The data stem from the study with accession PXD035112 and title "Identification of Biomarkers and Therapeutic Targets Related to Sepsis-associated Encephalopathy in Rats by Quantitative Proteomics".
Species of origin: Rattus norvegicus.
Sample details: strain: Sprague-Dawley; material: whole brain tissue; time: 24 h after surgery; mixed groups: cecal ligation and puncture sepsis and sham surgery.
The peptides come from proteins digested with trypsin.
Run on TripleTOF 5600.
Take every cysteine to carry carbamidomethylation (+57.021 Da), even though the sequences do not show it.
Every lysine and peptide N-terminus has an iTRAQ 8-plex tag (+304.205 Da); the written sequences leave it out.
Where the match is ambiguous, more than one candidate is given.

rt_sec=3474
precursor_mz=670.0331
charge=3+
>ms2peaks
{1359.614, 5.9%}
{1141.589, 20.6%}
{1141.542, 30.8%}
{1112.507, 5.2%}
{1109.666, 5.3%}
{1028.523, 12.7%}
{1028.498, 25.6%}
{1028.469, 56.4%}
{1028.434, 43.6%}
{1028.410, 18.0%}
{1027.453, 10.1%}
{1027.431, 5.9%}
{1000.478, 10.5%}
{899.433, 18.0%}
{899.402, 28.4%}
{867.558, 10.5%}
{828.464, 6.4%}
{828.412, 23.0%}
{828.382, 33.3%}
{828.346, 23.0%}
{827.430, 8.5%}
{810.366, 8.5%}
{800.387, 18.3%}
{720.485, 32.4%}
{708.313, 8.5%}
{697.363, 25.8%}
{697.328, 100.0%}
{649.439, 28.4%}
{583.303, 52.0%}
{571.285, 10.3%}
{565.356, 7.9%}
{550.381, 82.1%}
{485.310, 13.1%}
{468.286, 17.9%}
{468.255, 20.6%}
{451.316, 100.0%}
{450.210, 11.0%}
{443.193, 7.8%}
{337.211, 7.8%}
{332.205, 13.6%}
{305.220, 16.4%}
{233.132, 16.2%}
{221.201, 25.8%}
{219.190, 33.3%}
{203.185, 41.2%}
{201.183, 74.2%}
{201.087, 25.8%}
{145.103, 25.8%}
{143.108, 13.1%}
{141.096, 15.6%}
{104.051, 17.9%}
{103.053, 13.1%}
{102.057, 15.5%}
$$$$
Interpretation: YDNMAELFAVVK
Estimated confidence: 0.99
Elemental formula: C78[13C]14H146N20[15N]2O25S; Calculated mass: 2007.0961 Da; Bond coverage: 9 of 11; Residues whose order the peaks leave open: Y1-D2, N3-M4
Ions assigned: {"imm M": 104.05, "y1": 451.32, "y2": 550.38, "b2": 583.30, "y3": 649.44, "y4": 720.49, "a4": 800.39, "b4-H2O": 810.37, "b4": 828.38, "y5": 867.56, "b5": 899.43, "b6": 1028.47, "y7": 1109.67, "b7": 1141.54}